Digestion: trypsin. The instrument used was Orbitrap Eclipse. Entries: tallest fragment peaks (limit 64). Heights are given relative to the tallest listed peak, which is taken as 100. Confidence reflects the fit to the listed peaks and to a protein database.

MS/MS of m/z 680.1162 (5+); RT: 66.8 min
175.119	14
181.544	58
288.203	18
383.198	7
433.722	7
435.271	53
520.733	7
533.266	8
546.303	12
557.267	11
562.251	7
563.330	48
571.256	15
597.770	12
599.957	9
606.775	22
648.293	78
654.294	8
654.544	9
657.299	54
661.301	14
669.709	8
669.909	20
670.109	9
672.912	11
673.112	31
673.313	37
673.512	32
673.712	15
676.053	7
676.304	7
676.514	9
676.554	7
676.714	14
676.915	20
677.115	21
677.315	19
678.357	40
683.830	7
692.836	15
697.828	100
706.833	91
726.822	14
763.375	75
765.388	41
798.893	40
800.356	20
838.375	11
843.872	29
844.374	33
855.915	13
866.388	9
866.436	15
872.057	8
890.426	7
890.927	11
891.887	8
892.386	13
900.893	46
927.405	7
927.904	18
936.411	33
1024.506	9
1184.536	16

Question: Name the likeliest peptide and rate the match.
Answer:
#1 DAVRN(+0.98)SVC(+57.02)HTATVIANSFMHC(+57.02)GTTSDQFLR	probable

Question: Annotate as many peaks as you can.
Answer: {"y1+": 175.12, "y2+": 288.20, "y3+": 435.27, "y4+": 563.33, "y5+": 678.36, "y6+": 765.39, "y6++": 383.20, "y7+": 866.44, "y7++": 433.72, "y9+": 1024.51, "y10+": 1184.54, "y11++": 661.30, "y12++": 726.82, "y13++": 800.36, "y14++": 843.87, "y15++": 900.89, "y16++": 936.41, "b5+": 557.27, "b9++": 520.73, "b10++": 571.26, "b11++": 606.78, "b12++": 657.30, "b13++": 706.83, "b14++": 763.38, "b15++": 798.89, "b16++": 855.92, "b17+++": 599.96, "b23+++": 844.37, "y4-NH3+": 546.30, "y15-H2O++": 891.89, "y15-NH3++": 892.39, "y16-H2O++": 927.41, "y16-NH3++": 927.90, "b10-H2O++": 562.25, "b11-H2O++": 597.77, "b12-H2O++": 648.29, "b13-H2O++": 697.83, "b17-H2O++": 890.43, "prec-H2O^5": 676.51, "prec-NH3^5": 676.71, "prec-NH3^5 13C": 676.92, "prec-NH3^5 13C2": 677.12, "prec-NH3^5 13C3": 677.32, "b17-H2O++ 13C": 890.93}

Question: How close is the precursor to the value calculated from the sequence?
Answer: The mass error is 0.0 ppm, as the calculated m/z is 680.1162.

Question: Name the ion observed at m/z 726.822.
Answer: m/z 726.822 represents y12++, namely the last 12 residues (MHCGTTSDQFLR), charge 2+.

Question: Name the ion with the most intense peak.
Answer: Peak m/z 697.828 -> b13-H2O++: the first 13 residues (DAVRNSVCHTATV), charge 2+ after loss of water.

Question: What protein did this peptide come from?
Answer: 26S proteasome non-ATPase regulatory subunit 1 (PSMD1, Q99460), residues 358 to 387.